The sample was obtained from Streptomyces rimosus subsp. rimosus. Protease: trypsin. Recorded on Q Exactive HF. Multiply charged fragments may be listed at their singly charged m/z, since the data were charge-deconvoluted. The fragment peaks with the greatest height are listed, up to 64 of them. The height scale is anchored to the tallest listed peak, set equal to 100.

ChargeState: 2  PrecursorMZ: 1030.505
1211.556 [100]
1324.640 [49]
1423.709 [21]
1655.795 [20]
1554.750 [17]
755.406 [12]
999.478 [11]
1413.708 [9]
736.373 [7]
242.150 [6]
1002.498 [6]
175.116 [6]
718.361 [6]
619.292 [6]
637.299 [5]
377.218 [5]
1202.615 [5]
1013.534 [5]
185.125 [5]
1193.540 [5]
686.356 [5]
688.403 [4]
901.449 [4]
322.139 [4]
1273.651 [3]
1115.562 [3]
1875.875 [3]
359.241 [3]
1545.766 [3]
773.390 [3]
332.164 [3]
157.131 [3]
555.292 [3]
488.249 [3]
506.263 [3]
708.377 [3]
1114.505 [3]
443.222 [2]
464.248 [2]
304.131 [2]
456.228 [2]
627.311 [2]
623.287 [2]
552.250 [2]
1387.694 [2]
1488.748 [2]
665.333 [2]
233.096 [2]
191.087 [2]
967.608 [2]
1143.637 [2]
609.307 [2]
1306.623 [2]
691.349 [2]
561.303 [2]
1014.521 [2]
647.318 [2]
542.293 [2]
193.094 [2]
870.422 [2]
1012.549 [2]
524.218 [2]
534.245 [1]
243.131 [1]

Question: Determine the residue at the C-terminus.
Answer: That is arginine (R).

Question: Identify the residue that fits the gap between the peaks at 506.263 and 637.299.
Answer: The spacing of 131.036 matches methionine (M), whose residue mass is 131.040.

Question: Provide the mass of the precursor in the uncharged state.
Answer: 2058.995 Da, where the mass equals 2 times (m/z − 1.00728).

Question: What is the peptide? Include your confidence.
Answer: ALGYTMVLPDEDKYSTTR
Reliability: very high

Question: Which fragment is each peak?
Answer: y3 (377.218); y4 (464.248); y5 (627.311); y6 (755.406); y8 (999.478); y9 (1114.505); y10 (1211.556); y11 (1324.640); y12 (1423.709); y13 (1554.750); y14 (1655.795); y16 (1875.875); b3 (242.150); b5 (506.263); b6 (637.299); b7 (736.373); y5-H2O (609.307); y10-H2O (1193.540); y11-H2O (1306.623); b5-H2O (488.249); b6-H2O (619.292); b7-H2O (718.361); a7 (708.377); internal-TM (233.096); internal-GYT-H2O (304.131); internal-GYT (322.139); internal-TMV (332.164)

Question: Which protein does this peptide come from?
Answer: ATP-dependent zinc metalloprotease FtsH (ftsH1, A0ABY3Z1S7), residues 461 to 478.

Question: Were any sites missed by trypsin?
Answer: No cut occurred after K13, so the count is 1.

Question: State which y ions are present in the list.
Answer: y3, y4, y5, y6, y8, y9, y10, y11, y12, y13, y14 and y16.

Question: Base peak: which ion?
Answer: The peak at m/z 1211.556 comes from y10, that is, the last 10 residues (PDEDKYSTTR), charge 1+.